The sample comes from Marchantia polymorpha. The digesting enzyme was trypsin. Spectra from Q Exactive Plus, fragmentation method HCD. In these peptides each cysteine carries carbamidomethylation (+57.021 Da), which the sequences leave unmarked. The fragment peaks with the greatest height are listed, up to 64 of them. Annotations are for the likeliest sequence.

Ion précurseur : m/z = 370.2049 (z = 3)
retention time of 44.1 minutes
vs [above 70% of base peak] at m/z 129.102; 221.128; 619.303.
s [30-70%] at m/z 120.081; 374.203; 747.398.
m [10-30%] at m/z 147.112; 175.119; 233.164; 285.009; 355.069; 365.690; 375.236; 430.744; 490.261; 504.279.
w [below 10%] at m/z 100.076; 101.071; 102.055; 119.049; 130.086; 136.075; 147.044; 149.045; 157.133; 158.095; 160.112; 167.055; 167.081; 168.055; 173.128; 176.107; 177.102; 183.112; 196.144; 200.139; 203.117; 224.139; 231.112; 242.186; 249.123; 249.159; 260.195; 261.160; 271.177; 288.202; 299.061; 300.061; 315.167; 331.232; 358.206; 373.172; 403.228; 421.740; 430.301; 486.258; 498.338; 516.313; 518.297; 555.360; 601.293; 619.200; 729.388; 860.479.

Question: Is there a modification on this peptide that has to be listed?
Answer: None.

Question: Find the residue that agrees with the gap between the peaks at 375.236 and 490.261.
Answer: The peaks are 115.025 apart, matching aspartate (D) with residue mass 115.027.

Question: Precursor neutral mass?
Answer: Using (m/z − 1.00728) × 3, the mass is 1107.593 Da.

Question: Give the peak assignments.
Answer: 102.06 E immonium | 120.08 F immonium | 158.10 y1-NH3 | 175.12 y1 | 221.13 a2 | 231.11 b2-H2O | 233.16 FL-CO internal | 242.19 LK internal | 249.12 b2 | 261.16 FL internal | 271.18 y2-NH3 | 288.20 y2 | 358.21 y3-NH3 | 365.69 y6-NH3^2 | 373.17 KED internal | 374.20 y6^2 | 375.24 y3 | 421.74 y7-H2O^2 | 430.74 y7^2 | 486.26 LKED internal | 490.26 y4 | 504.28 y8^2 | 518.30 FLKE internal | 601.29 y5-H2O | 619.30 y5 | 729.39 y6-H2O | 747.40 y6 | 860.48 y7

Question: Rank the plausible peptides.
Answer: TFLKEDSLR
Est. probability: 99%
Next best: none

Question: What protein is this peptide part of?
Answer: DJ-1/PfpI domain-containing protein (AXG93_2841s1030, A0A176WR29), residues 71 to 79.

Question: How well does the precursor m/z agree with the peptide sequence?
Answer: Calculated m/z 370.2048 implies an error of +0.4 ppm.

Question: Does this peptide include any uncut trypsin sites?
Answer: Total missed: 1 (after K4).